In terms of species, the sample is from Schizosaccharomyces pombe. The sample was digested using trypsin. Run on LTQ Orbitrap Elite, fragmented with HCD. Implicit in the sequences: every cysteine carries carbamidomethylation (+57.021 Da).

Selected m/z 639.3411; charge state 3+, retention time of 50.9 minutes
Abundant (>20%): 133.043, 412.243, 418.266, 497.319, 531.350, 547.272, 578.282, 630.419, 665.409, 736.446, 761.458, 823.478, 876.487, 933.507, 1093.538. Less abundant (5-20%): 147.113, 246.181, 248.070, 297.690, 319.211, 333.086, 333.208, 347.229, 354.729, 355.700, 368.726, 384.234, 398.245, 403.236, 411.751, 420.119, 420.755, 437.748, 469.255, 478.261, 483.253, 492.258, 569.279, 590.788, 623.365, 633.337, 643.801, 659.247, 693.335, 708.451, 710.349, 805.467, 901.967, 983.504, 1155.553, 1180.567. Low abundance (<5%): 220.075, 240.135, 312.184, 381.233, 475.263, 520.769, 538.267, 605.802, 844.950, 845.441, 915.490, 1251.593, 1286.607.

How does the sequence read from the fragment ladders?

The precursor is at m/z 639.3411, its charge is 3+, and its neutral mass is 1915.001 Da.

y ions, from the C-terminus, starting at water plus a proton (19.018):
y1 147.113: +128.095 = K
y2 246.181: +99.068 = V
y3 347.229: +101.048 = T
y4 418.266: +71.037 = A
y5 531.350: +113.084 = L/I
y6 630.419: +99.069 = V
y7 761.458: +131.039 = M
y8 876.487: +115.029 = D
y9 933.507: +57.020 = G
y10 1093.538: +160.031 = C(+57.02)
y11 1180.567: +87.029 = S
The gap from the last y ion to the whole peptide (MH+) is 735.44, which corresponds to a stretch of undetermined residues

Series: b; read from: N-terminus; start: a proton (1.007):
b 384.234: +383.227 = a stretch of undetermined residues
b 497.319: +113.085 = L/I
b 665.409: +168.090 = maybe A + P; order not shown
b 736.446: +71.037 = A
b 823.478: +87.032 = S
b 983.504: +160.026 = C(+57.02)
b 1155.553: +172.049 = maybe D + G; order not shown
b 1286.607: +131.054 = M

Combined: [383.227]L[168.090]ASCGDMVLATVK. These steps give only the mass of each gap. Mass does not tell L from I, so L stands for either.

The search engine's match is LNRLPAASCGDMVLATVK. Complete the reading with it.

383.227: LNR, 383.228 by calculation
168.090: PA, 168.090 by calculation
Total: 1915.002 Da calculated, 1915.001 Da from the precursor.

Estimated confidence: almost certain, 99%
Peak annotations: 147.11 -> y1 | 246.18 -> y2 | 347.23 -> y3 | 418.27 -> y4 | 531.35 -> y5 | 630.42 -> y6 | 761.46 -> y7 | 381.23 -> y7++ | 876.49 -> y8 | 933.51 -> y9 | 1093.54 -> y10 | 547.27 -> y10++ | 1180.57 -> y11 | 590.79 -> y11++ | 710.35 -> y14++ | 844.95 -> y16++ | 901.97 -> y17++ | 384.23 -> b3 | 497.32 -> b4 | 297.69 -> b5++ | 665.41 -> b6 | 333.21 -> b6++ | 736.45 -> b7 | 368.73 -> b7++ | 823.48 -> b8 | 412.24 -> b8++ | 983.50 -> b9 | 492.26 -> b9++ | 520.77 -> b10++ | 1155.55 -> b11 | 578.28 -> b11++ | 1286.61 -> b12 | 643.80 -> b12++ | 693.34 -> b13++ | 915.49 -> y9-H2O | 538.27 -> y10-H2O++ | 805.47 -> b8-H2O | 403.24 -> b8-H2O++ | 483.25 -> b9-H2O++ | 569.28 -> b11-H2O++ | 708.45 -> a7 | 633.34 -> precursor-H2O+++ | 220.08 -> SC-CO internal | 240.14 -> PAA internal | 248.07 -> SC internal | 333.09 -> CGD internal | 420.12 -> SCGD internal | 133.04 -> immonium C(cam)